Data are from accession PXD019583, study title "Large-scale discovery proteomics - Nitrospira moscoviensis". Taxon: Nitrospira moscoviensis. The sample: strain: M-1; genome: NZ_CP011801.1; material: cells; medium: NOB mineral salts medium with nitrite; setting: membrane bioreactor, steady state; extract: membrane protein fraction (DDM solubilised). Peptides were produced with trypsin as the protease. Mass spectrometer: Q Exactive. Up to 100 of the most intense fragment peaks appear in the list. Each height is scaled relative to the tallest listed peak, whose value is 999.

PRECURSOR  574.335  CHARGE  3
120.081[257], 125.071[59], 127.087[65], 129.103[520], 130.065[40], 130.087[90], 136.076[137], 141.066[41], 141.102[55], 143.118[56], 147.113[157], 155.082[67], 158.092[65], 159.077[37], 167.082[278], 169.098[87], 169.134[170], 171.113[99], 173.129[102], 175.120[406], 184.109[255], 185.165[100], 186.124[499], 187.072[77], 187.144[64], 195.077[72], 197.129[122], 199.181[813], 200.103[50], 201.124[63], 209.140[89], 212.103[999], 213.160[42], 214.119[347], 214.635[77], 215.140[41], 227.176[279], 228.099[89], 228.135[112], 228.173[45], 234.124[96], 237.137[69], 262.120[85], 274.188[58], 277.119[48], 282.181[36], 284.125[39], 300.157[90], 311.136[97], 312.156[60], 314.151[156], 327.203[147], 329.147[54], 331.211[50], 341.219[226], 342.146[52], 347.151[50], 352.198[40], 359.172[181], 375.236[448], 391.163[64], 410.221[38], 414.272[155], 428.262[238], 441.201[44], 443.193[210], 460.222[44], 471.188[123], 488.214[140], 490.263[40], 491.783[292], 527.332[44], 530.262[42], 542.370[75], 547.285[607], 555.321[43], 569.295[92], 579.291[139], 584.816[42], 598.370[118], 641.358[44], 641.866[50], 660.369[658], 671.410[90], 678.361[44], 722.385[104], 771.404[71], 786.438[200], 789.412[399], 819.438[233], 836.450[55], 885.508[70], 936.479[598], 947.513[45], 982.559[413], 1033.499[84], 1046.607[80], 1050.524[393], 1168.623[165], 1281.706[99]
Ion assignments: 199.181 = a2, 129.103 = y1-H2O, 982.559 = y9, 491.783 = y9^2+, 227.176 = b2, 341.219 = b3, 786.438 = y7, 1168.623 = y11, 147.113 = y1, 414.272 = y4, 327.203 = y6-H2O^2+, 1281.706 = y12, 569.295 = int PVDEK, 671.410 = y6, 300.157 = int LGE, 130.087 = y1-NH3, 542.370 = y5, 885.508 = y8, 312.156 = int PVD, 441.201 = int EPVD, 641.358 = y12^2+, 584.816 = y11^2+, 284.125 = int GEP
Candidates, best first:
- LINVLGEPVDEKGPIK [secure]
Chemical formula: C78H133N19O24 | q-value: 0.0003